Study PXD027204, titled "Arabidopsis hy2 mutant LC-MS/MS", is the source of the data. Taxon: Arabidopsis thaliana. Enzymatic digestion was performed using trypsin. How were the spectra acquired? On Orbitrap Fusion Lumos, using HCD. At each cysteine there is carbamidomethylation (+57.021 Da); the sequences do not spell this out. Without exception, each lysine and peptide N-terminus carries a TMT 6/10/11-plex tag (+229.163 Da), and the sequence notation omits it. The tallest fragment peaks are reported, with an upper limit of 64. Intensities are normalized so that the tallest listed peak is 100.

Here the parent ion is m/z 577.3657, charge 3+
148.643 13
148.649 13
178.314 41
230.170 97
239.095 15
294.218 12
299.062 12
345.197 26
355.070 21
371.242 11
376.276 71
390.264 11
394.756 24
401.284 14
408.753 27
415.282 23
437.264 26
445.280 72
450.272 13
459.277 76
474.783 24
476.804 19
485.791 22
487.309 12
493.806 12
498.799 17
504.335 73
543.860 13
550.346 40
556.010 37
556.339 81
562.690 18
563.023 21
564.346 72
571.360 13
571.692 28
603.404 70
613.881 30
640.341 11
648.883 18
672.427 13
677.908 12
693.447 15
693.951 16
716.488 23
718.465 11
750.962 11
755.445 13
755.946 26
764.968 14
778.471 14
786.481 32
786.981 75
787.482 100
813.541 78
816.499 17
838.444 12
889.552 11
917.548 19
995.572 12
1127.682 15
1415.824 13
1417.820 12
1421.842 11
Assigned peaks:
* 376.276 = y1+
* 504.335 = y2+
* 603.404 = y3+
* 716.488 = y4+
* 813.541 = y5+
* 693.447 = y8++
* 345.197 = b1+
* 816.499 = b3+
* 408.753 = b3++
* 917.548 = b4+
* 459.277 = b4++
* 1127.682 = b6+
* 564.346 = b6++
* 613.881 = b7++
* 677.908 = b8++
* 487.309 = y2-NH3+
* 450.272 = b4-H2O++
* 498.799 = b5-H2O++
* 889.552 = a4+
* 571.360 = precursor-H2O+++
* 571.692 = precursor-NH3+++
* 230.170 = whole tag
* 693.951 = y8++ isotope
Best hit: DKNTPLVQK
P(correct): 0.99
Alternatives: nothing close
PTMs: only the fixed ones; Calculated monoisotopic mass: 1729.0707 Da; Intensity explained: 45%; Bond coverage: 7 of 8; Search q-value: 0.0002; Order taken from the database: K2-N3